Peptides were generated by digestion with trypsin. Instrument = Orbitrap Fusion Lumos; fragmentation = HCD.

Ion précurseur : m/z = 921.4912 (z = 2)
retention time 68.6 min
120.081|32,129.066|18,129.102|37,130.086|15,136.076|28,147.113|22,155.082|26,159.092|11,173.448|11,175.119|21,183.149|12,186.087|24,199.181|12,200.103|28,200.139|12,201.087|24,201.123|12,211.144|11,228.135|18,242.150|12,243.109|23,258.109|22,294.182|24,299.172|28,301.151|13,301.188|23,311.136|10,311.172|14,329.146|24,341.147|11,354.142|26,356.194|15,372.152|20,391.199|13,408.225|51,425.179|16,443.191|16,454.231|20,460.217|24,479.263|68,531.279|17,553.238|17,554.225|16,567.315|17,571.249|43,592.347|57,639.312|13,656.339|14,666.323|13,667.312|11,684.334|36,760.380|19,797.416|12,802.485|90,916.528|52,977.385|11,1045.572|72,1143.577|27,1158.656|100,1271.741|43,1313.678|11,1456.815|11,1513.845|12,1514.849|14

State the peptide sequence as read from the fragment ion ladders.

The precursor ion at m/z 921.4912 carries charge 2+, so its neutral mass is 1840.968 Da.

Starting from water plus a proton (19.018), the y series reads from the C-terminus:
y1 147.113: +128.095 = K
y2 294.182: +147.069 = F
y3 408.225: +114.043 = N
y4 479.263: +71.038 = A
y5 592.347: +113.084 = L/I
y7 802.485: +210.138 = tentatively L/I + P, order unknown
y8 916.528: +114.043 = N
y9 1045.572: +129.044 = E
y10 1158.656: +113.084 = L/I
y11 1271.741: +113.085 = L/I
y13 1456.815: +185.074 = tentatively A + N, or G + Q, order unknown
y14 1513.845: +57.030 = G
From the final y ion to the whole peptide (MH+): 328.13 = residues not identified by this step

Reading from the N-terminal end, the b series starts at a proton (1.007):
b? 129.066: +128.059 = tentatively Q, or A + G, order unknown
b? 200.103: +71.037 = A
b? 329.146: +129.043 = E
b? 443.191: +114.045 = tentatively N, or G + G
b? 571.249: +128.058 = Q
b? 684.334: +113.085 = L/I
b? 797.416: +113.082 = L/I

b 443.191 plus y 1456.815 differs from the neutral mass plus two protons by 57.02 = G

What the steps support is <gap 128.059>AEGGQLLEN<gap 210.138>LANFK; they leave the rest open. L stands for leucine or isoleucine, which have the same mass.

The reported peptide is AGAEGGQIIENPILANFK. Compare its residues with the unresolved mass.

128.059 Da is AG, whose residues add up to 128.059.
210.138 Da is PI, whose residues add up to 210.137.
Peptide mass: 1840.968 Da (calculated).

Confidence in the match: 99%
Ion assignments: 147.113 y_1; 294.182 y_2; 408.225 y_3; 479.263 y_4; 592.347 y_5; 802.485 y_7; 916.528 y_8; 1045.572 y_9; 1158.656 y_10; 1271.741 y_11; 1456.815 y_13; 1513.845 y_14; 129.066 b_2; 200.103 b_3; 329.146 b_4; 443.191 b_6; 571.249 b_7; 684.334 b_8; 797.416 b_9; 129.102 y_1-18; 130.086 y_1-17; 391.199 y_3-17; 311.136 b_4-18; 425.179 b_6-18; 553.238 b_7-18; 554.225 b_7-17; 666.323 b_8-18; 667.312 b_8-17; 301.151 a_4; 656.339 a_8; 183.149 internal PI-28; 186.087 internal GQ; 201.087 internal AE; 211.144 internal PI; 242.150 internal QI; 243.109 internal GGQ; 258.109 internal GAE; 299.172 internal GQI; 341.147 internal ENP; 356.194 internal GGQI; 372.152 internal EGGQ; 454.231 internal IENP; 120.081 imm F; 1514.849 y_14 isotope